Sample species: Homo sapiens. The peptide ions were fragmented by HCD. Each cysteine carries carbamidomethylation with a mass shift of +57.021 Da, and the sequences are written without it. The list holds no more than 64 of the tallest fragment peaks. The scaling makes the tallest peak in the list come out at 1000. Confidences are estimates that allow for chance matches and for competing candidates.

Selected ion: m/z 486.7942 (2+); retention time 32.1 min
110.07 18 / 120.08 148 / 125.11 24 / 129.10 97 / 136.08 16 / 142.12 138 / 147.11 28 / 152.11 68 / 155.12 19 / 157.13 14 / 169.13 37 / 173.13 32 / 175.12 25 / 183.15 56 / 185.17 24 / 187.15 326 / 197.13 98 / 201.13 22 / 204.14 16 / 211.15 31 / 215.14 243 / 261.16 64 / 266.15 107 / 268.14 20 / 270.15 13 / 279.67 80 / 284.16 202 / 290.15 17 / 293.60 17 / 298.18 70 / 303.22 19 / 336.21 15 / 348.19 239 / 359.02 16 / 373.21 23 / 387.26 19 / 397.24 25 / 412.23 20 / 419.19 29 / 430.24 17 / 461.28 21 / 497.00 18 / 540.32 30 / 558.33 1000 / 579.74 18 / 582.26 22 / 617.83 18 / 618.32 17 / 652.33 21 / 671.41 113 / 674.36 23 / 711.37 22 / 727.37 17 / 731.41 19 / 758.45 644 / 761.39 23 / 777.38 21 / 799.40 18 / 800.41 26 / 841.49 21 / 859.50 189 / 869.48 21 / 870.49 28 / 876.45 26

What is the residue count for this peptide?
Peptide length = 10 residues.

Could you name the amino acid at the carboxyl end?
It is lysine (K).

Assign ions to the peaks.
mz,ion
147.11,y1
204.14,y2
261.16,y3
348.19,y4
461.28,y5
558.33,y6
279.67,y6^2
671.41,y7
336.21,y7^2
758.45,y8
859.50,y9
215.14,b2
129.10,y1-H2O
540.32,y6-H2O
841.49,y9-H2O
197.13,b2-H2O
284.16,b3-H2O
397.24,b4-H2O
187.15,a2
173.13,internal SL-CO
183.15,internal LP-CO
201.13,internal SL
211.15,internal LP
298.18,internal SLP

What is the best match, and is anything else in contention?
LTSLPLSGGK
Confidence: 99%

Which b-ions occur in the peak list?
b2.